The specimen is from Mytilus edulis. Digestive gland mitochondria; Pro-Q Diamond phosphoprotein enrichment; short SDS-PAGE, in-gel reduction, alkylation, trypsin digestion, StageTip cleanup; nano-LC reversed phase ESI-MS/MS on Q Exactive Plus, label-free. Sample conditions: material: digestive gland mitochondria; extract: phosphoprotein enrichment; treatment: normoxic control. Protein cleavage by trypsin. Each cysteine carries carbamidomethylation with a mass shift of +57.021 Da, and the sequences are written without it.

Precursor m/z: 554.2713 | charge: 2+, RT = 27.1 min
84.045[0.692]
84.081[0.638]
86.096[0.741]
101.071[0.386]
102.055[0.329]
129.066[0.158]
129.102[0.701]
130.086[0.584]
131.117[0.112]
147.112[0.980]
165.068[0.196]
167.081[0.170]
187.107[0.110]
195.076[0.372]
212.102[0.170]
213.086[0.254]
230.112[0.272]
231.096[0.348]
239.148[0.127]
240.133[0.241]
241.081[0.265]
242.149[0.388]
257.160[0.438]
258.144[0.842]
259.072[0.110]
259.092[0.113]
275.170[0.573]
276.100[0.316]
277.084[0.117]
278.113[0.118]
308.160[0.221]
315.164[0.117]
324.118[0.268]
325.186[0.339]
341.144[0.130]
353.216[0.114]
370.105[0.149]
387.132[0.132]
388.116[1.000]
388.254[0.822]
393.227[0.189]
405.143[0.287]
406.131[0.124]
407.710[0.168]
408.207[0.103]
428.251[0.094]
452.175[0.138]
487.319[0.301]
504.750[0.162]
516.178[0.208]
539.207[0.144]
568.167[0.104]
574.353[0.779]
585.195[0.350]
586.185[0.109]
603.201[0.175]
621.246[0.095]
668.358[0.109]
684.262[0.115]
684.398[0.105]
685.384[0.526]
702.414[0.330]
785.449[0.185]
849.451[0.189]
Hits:
1) EEM(ox)QSVLQK (0.99)
Modifications: oxidation on M3; Elemental formula: C45H78N12O18S; Monoisotopic mass: 1106.5278 Da; Bond coverage: 7 of 8; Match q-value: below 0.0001; Protein: Large ribosomal subunit protein eL36 (MEDL_18049, A0A8S3R313); Organism: Mytilus edulis; Precursor neutral mass: 1106.528 Da; Order not fixed by the main ion series: none
Identified fragments:
147.112 → y_1
275.170 → y_2
388.254 → y_3
487.319 → y_4
574.353 → y_5
702.414 → y_6
849.451 → y_7
259.092 → b_2
406.131 → b_3
129.102 → y_1-18
130.086 → y_1-17
257.160 → y_2-18
258.144 → y_2-17
684.398 → y_6-18
685.384 → y_6-17
785.449 → y_7-64
241.081 → b_2-18
388.116 → b_3-18
516.178 → b_4-18
603.201 → b_5-18
102.055 → a_1
231.096 → a_2
187.107 → int. SV
242.149 → int. LQ
259.072 → int. EM(ox)-18
276.100 → int. M(ox)Q
277.084 → int. EM(ox)
315.164 → int. QSV
387.132 → int. EM(ox)Q-18
405.143 → int. EM(ox)Q
428.251 → int. QSVL
84.045 → immonium E-18
84.081 → immonium K-17
86.096 → immonium L/I
101.071 → immonium Q